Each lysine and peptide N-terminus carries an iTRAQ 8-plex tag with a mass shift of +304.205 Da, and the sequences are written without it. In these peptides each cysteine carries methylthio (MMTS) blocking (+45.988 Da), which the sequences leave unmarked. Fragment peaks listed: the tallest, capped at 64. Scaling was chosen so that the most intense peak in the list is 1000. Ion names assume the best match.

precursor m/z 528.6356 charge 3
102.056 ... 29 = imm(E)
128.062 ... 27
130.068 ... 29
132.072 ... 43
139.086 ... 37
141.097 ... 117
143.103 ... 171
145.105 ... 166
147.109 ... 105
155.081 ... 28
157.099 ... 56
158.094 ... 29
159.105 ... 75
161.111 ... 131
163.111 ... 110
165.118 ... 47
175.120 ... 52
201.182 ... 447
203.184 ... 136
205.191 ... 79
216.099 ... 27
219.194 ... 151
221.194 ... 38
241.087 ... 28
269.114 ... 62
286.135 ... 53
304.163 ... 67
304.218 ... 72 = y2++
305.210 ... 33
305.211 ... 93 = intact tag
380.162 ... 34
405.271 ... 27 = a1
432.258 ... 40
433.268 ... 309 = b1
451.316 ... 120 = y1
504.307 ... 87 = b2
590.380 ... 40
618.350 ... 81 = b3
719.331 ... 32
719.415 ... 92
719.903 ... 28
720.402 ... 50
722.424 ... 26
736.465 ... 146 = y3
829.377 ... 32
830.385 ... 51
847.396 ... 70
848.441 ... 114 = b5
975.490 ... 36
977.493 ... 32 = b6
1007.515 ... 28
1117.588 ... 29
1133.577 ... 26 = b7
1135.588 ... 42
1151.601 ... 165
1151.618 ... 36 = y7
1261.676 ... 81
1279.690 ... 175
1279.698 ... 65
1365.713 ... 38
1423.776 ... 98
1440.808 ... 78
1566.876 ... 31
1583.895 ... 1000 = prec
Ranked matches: {"QANTEERK": "very strong"}
PTMs: only the fixed ones
Elemental formula: C52[13C]14H114N20[15N]2O22
Explained intensity: 37%
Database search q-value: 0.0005

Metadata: The analysed material came from Homo sapiens. The sample: strain: Calu-3; material: cells. Digestion enzyme: trypsin. The instrument was TripleTOF 5600.